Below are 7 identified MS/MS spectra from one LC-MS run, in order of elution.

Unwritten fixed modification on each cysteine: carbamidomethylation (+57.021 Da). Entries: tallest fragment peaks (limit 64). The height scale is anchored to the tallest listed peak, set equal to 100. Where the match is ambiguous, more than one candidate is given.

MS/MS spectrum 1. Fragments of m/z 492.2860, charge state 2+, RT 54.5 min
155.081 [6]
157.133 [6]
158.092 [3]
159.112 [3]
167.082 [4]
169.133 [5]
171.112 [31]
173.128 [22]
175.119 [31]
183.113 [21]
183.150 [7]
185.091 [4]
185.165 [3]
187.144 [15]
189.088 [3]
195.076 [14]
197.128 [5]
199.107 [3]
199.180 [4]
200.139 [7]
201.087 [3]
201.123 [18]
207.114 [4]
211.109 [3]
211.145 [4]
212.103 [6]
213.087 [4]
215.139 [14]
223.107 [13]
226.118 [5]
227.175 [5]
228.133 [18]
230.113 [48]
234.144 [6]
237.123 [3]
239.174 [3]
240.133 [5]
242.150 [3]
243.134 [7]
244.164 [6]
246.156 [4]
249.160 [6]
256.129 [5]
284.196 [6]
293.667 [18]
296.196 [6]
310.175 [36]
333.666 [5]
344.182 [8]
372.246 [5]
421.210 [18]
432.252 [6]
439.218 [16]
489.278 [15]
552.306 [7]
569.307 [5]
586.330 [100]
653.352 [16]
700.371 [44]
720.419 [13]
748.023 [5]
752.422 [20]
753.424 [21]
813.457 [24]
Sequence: AVINPGSVAR - almost certain
Calculated monoisotopic mass: 982.5560 Da
Annotation:
155.081 [6] <unassigned>
157.133 [6] <unassigned>
158.092 [3] <y1-NH3>
159.112 [3] <unassigned>
167.082 [4] <unassigned>
169.133 [5] <unassigned>
171.112 [31] <b2>
173.128 [22] <unassigned>
175.119 [31] <y1>
183.113 [21] <unassigned>
183.150 [7] <unassigned>
185.091 [4] <unassigned>
185.165 [3] <unassigned>
187.144 [15] <unassigned>
189.088 [3] <unassigned>
195.076 [14] <unassigned>
197.128 [5] <unassigned>
199.107 [3] <unassigned>
199.180 [4] <unassigned>
200.139 [7] <unassigned>
201.087 [3] <unassigned>
201.123 [18] <unassigned>
207.114 [4] <unassigned>
211.109 [3] <unassigned>
211.145 [4] <unassigned>
212.103 [6] <unassigned>
213.087 [4] <unassigned>
215.139 [14] <unassigned>
223.107 [13] <unassigned>
226.118 [5] <unassigned>
227.175 [5] <unassigned>
228.133 [18] <unassigned>
230.113 [48] <unassigned>
234.144 [6] <unassigned>
237.123 [3] <unassigned>
239.174 [3] <unassigned>
240.133 [5] <unassigned>
242.150 [3] <unassigned>
243.134 [7] <unassigned>
244.164 [6] <unassigned>
246.156 [4] <y2>
249.160 [6] <unassigned>
256.129 [5] <unassigned>
284.196 [6] <b3>
293.667 [18] <y6^2>
296.196 [6] <unassigned>
310.175 [36] <unassigned>
333.666 [5] <unassigned>
344.182 [8] <unassigned>
372.246 [5] <unassigned>
421.210 [18] <unassigned>
432.252 [6] <y4>
439.218 [16] <unassigned>
489.278 [15] <y5>
552.306 [7] <unassigned>
569.307 [5] <y6-NH3>
586.330 [100] <y6>
653.352 [16] <unassigned>
700.371 [44] <y7>
720.419 [13] <unassigned>
748.023 [5] <unassigned>
752.422 [20] <unassigned>
753.424 [21] <unassigned>
813.457 [24] <y8>

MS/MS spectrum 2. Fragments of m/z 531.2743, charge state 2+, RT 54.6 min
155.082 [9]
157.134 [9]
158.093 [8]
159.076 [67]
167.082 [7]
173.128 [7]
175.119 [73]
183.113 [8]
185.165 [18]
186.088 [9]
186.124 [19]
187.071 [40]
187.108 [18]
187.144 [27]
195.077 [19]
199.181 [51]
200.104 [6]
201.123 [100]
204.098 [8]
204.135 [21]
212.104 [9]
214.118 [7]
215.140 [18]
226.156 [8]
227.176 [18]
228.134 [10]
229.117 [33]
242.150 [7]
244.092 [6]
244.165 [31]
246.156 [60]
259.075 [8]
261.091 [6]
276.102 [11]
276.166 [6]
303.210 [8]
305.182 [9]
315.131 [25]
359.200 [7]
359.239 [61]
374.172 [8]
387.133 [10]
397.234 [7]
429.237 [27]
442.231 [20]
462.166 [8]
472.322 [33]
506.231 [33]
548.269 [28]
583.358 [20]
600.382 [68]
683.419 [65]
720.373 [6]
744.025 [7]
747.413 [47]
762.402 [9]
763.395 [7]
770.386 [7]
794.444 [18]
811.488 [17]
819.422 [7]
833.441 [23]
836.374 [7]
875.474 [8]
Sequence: DAQM[Oxidation]QLLAR - almost certain
Calculated monoisotopic mass: 1060.5335 Da
Annotation:
155.082 [9] <unassigned>
157.134 [9] <unassigned>
158.093 [8] <y1-NH3>
159.076 [67] <a2>
167.082 [7] <unassigned>
173.128 [7] <unassigned>
175.119 [73] <y1>
183.113 [8] <unassigned>
185.165 [18] <unassigned>
186.088 [9] <unassigned>
186.124 [19] <unassigned>
187.071 [40] <b2>
187.108 [18] <unassigned>
187.144 [27] <unassigned>
195.077 [19] <unassigned>
199.181 [51] <unassigned>
200.104 [6] <unassigned>
201.123 [100] <unassigned>
204.098 [8] <unassigned>
204.135 [21] <unassigned>
212.104 [9] <unassigned>
214.118 [7] <unassigned>
215.140 [18] <unassigned>
226.156 [8] <unassigned>
227.176 [18] <unassigned>
228.134 [10] <unassigned>
229.117 [33] <unassigned>
242.150 [7] <unassigned>
244.092 [6] <unassigned>
244.165 [31] <unassigned>
246.156 [60] <y2>
259.075 [8] <unassigned>
261.091 [6] <unassigned>
276.102 [11] <unassigned>
276.166 [6] <unassigned>
303.210 [8] <unassigned>
305.182 [9] <unassigned>
315.131 [25] <b3>
359.200 [7] <unassigned>
359.239 [61] <y3>
374.172 [8] <unassigned>
387.133 [10] <unassigned>
397.234 [7] <unassigned>
429.237 [27] <unassigned>
442.231 [20] <unassigned>
462.166 [8] <b4>
472.322 [33] <y4>
506.231 [33] <unassigned>
548.269 [28] <unassigned>
583.358 [20] <y5-NH3>
600.382 [68] <y5>
683.419 [65] <y6-CH4SO>
720.373 [6] <unassigned>
744.025 [7] <unassigned>
747.413 [47] <y6>
762.402 [9] <unassigned>
763.395 [7] <unassigned>
770.386 [7] <unassigned>
794.444 [18] <unassigned>
811.488 [17] <unassigned>
819.422 [7] <unassigned>
833.441 [23] <unassigned>
836.374 [7] <unassigned>
875.474 [8] <y7>

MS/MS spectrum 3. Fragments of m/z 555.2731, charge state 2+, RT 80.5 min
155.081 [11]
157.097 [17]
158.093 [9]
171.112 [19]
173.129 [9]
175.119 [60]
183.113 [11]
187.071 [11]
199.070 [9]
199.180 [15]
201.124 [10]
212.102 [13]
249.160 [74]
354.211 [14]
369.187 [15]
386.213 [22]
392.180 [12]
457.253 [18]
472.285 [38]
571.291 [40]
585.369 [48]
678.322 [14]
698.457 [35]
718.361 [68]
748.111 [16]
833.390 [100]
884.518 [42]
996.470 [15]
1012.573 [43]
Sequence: LYDFNAPNR - almost certain
Calculated monoisotopic mass: 1108.5302 Da
Annotation:
155.081 [11] <unassigned>
157.097 [17] <unassigned>
158.093 [9] <y1-NH3>
171.112 [19] <unassigned>
173.129 [9] <unassigned>
175.119 [60] <y1>
183.113 [11] <unassigned>
187.071 [11] <unassigned>
199.070 [9] <unassigned>
199.180 [15] <unassigned>
201.124 [10] <unassigned>
212.102 [13] <int PN>
249.160 [74] <a2>
354.211 [14] <unassigned>
369.187 [15] <y3-NH3>
386.213 [22] <y3>
392.180 [12] <b3>
457.253 [18] <y4>
472.285 [38] <unassigned>
571.291 [40] <y5>
585.369 [48] <unassigned>
678.322 [14] <unassigned>
698.457 [35] <unassigned>
718.361 [68] <y6>
748.111 [16] <unassigned>
833.390 [100] <y7>
884.518 [42] <unassigned>
996.470 [15] <unassigned>
1012.573 [43] <unassigned>

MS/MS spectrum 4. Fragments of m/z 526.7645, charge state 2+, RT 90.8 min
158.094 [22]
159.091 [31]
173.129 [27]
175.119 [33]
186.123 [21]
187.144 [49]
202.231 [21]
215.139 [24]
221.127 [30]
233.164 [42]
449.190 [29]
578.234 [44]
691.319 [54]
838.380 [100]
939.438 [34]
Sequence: LTFLECNR - almost certain
Calculated monoisotopic mass: 1051.5121 Da
Annotation:
158.094 [22] <y1-NH3>
159.091 [31] <unassigned>
173.129 [27] <unassigned>
175.119 [33] <y1>
186.123 [21] <unassigned>
187.144 [49] <a2>
202.231 [21] <unassigned>
215.139 [24] <b2>
221.127 [30] <unassigned>
233.164 [42] <unassigned>
449.190 [29] <y3>
578.234 [44] <y4>
691.319 [54] <y5>
838.380 [100] <y6>
939.438 [34] <y7>

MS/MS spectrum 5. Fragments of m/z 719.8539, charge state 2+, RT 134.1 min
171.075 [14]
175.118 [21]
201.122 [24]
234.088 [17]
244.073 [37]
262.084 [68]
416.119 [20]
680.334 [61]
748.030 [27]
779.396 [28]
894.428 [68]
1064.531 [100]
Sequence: CTIGLDVAASEFR - almost certain
Calculated monoisotopic mass: 1437.6922 Da
Annotation:
171.075 [14] <unassigned>
175.118 [21] <y1>
201.122 [24] <unassigned>
234.088 [17] <a2>
244.073 [37] <b2-H2O>
262.084 [68] <b2>
416.119 [20] <unassigned>
680.334 [61] <y6>
748.030 [27] <unassigned>
779.396 [28] <y7>
894.428 [68] <y8>
1064.531 [100] <y10>

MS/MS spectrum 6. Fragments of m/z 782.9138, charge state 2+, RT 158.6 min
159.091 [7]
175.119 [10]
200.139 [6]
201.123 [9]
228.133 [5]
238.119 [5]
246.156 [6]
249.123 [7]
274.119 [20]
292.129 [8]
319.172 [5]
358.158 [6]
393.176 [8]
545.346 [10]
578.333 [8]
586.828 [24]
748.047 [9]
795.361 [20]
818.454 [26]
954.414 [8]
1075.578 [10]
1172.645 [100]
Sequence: GSFTPGTVCILLSGR - almost certain
Calculated monoisotopic mass: 1563.8079 Da
Annotation:
159.091 [7] <unassigned>
175.119 [10] <y1>
200.139 [6] <unassigned>
201.123 [9] <int TV>
228.133 [5] <unassigned>
238.119 [5] <unassigned>
246.156 [6] <unassigned>
249.123 [7] <int FT>
274.119 [20] <b3-H2O>
292.129 [8] <b3>
319.172 [5] <y3>
358.158 [6] <unassigned>
393.176 [8] <b4>
545.346 [10] <y5>
578.333 [8] <unassigned>
586.828 [24] <y11^2>
748.047 [9] <unassigned>
795.361 [20] <unassigned>
818.454 [26] <y7>
954.414 [8] <unassigned>
1075.578 [10] <y10>
1172.645 [100] <y11>

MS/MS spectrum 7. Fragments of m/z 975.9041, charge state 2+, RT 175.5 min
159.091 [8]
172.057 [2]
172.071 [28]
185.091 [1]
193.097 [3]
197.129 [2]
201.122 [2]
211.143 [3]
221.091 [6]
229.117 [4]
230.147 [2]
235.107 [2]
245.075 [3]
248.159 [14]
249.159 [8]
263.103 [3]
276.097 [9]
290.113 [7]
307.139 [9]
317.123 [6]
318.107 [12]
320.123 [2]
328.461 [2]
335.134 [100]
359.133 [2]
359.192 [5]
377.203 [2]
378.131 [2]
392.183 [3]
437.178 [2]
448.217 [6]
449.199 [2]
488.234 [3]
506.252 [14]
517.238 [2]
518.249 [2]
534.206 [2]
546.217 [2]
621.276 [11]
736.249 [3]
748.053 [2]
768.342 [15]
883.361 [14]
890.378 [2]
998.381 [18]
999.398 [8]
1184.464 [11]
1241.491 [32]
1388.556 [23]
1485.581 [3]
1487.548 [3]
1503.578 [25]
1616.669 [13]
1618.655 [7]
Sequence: NGYIDFGWDDFDEETK - almost certain
Calculated monoisotopic mass: 1949.7956 Da
Annotation:
159.091 [8] <immonium W>
172.057 [2] <unassigned>
172.071 [28] <b2>
185.091 [1] <unassigned>
193.097 [3] <int GY-CO>
197.129 [2] <unassigned>
201.122 [2] <int ID-CO>
211.143 [3] <unassigned>
221.091 [6] <int GY>
229.117 [4] <int ID>
230.147 [2] <y2-H2O>
235.107 [2] <int DF-CO>
245.075 [3] <int DE>
248.159 [14] <y2>
249.159 [8] <unassigned>
263.103 [3] <int DF>
276.097 [9] <unassigned>
290.113 [7] <unassigned>
307.139 [9] <a3>
317.123 [6] <b3-H2O>
318.107 [12] <b3-NH3>
320.123 [2] <int DFG>
328.461 [2] <unassigned>
335.134 [100] <b3>
359.133 [2] <int GWD>
359.192 [5] <y3-H2O>
377.203 [2] <y3>
378.131 [2] <int DDF>
392.183 [3] <int YID>
437.178 [2] <unassigned>
448.217 [6] <b4>
449.199 [2] <int GYID>
488.234 [3] <y4-H2O>
506.252 [14] <y4>
517.238 [2] <unassigned>
518.249 [2] <unassigned>
534.206 [2] <unassigned>
546.217 [2] <b5-NH3>
621.276 [11] <y5>
736.249 [3] <unassigned>
748.053 [2] <unassigned>
768.342 [15] <y6>
883.361 [14] <y7>
890.378 [2] <y14^2>
998.381 [18] <y8>
999.398 [8] <unassigned>
1184.464 [11] <y9>
1241.491 [32] <y10>
1388.556 [23] <y11>
1485.581 [3] <y12-H2O>
1487.548 [3] <unassigned>
1503.578 [25] <y12>
1616.669 [13] <y13>
1618.655 [7] <unassigned>

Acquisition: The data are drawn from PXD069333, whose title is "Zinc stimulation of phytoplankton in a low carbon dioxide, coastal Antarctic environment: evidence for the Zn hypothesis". Shipboard incubation experiments with natural coastal Antarctic phytoplankton communities tested whether zinc, iron and vitamin B12 limit growth. Seawater was amended with iron, zinc, B12, combinations, or the iron chelator desferrioxamine B, and the biomass was analysed by metaproteomics to detect zinc and iron stress proteins. Sample details: organism: marine phytoplankton community (marine metagenome); material: seawater particulate biomass on GFF filter; setting: coastal Antarctic surface ocean, shipboard incubation; treatment: unamended control. Cleaved with trypsin. MS instrument: Orbitrap Fusion.